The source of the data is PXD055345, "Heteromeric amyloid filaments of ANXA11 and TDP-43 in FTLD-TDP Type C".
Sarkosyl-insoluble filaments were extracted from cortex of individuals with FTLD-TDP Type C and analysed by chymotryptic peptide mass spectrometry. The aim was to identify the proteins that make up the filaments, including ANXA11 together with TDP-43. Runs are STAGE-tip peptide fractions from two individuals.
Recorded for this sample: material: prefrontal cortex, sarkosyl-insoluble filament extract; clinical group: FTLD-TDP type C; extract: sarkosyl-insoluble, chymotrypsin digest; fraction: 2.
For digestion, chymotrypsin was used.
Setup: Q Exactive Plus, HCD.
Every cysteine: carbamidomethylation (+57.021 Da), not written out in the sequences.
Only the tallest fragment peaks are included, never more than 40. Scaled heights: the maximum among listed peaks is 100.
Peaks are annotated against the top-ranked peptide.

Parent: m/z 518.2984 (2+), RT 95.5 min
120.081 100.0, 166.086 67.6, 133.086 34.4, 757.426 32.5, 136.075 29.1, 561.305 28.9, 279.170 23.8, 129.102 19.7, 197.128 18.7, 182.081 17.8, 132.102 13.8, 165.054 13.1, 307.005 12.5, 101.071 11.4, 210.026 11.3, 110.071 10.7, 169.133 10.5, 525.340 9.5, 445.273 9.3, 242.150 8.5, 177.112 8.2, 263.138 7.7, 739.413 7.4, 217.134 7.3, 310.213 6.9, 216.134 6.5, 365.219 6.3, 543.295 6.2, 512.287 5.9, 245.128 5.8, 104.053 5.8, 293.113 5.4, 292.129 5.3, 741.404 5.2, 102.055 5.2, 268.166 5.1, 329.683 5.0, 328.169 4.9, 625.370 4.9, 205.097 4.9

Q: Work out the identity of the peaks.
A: y1 at 166.086, y2 at 279.170, b2 at 216.134, b5 at 561.305, b6 2+ at 329.683, b7 at 757.426, b5-H2O at 543.295, b7-H2O at 739.413, internal PV-CO at 169.133, internal PV at 197.128, internal PVI at 310.213, internal MPV at 328.169, imm(M) at 104.053, imm(F) at 120.081

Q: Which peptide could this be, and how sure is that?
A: SKITMPVIF
Posterior probability: 0.99

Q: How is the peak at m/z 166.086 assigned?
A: The ion at m/z 166.086 is y1, corresponding to the last residue (F), charge 1+.

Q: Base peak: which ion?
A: m/z 120.081 is identified as imm(F), representing the immonium ion of phenylalanine.

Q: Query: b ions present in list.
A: b2, b5, b6 and b7.